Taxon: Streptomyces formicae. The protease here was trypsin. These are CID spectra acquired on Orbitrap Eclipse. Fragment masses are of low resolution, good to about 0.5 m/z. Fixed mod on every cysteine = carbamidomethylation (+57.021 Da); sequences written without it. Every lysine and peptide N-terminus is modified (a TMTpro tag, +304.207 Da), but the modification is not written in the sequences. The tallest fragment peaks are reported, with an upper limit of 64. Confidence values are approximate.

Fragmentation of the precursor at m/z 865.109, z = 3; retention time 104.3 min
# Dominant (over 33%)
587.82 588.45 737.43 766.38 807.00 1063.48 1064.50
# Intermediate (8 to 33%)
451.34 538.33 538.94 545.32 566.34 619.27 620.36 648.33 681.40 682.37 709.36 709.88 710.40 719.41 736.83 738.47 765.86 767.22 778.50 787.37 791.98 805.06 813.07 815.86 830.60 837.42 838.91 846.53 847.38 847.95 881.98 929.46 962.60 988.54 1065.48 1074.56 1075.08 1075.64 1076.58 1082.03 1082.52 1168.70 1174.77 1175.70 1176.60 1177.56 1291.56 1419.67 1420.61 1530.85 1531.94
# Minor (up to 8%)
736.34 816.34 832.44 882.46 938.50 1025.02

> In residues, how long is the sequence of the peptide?
It contains 20 residues.

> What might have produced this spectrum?
FADVPQLVQDLPEAFEAEDR (confidence 0.99)

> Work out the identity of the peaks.
y9 1063.48
y9 13C 1064.50
b4 737.43
y6 766.38
b8^2 587.82
b4 13C 738.47
b10^2 709.36
b7 1075.64
y6 13C 767.22
b8 1174.77
b11^2 765.86
b8 13C 1175.70
b7 13C 1076.58
b4-H2O 719.41
y11 1291.56
y7 837.42
b6 962.60
y12 1419.67
y5 619.27
y12 13C 1420.61
b11 1530.85

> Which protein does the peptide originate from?
Heat-inducible transcription repressor HrcA (hrcA, A0A291Q816), residues 189 to 208.

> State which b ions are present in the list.
b4, b6, b7, b8, b10 and b11.

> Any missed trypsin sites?
No missed cleavages.

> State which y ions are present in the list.
y5, y6, y7, y9, y11 and y12.